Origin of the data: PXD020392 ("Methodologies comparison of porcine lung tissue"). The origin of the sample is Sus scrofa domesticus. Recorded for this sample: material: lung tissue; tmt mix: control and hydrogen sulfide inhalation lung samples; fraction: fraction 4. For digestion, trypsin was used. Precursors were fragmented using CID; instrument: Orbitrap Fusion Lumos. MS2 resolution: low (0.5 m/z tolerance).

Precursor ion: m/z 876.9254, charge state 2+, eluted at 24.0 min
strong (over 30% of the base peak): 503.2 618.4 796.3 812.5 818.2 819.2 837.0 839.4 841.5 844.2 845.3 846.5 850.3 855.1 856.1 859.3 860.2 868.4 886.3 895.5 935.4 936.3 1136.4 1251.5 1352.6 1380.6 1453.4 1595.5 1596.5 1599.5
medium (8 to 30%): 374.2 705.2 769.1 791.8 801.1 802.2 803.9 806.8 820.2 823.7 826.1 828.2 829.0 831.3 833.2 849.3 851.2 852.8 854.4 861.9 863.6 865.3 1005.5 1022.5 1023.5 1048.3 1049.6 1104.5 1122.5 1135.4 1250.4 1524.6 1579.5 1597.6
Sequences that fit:
* [TMT6plex]-ATSESTESVEEAQR (confidence 90%)
Mods: a TMT 6/10/11-plex tag on the N-terminus | Precursor mass error: -0.8 ppm | Measured neutral mass: 1751.836 Da
Marked peaks: 374.2 y3 or a2, 503.2 y4, 618.4 b4, 705.2 b5, 818.2 y7, 935.4 b7, 1022.5 b8, 1023.5 b8 13C, 1048.3 y9, 1135.4 y10, 1250.4 b10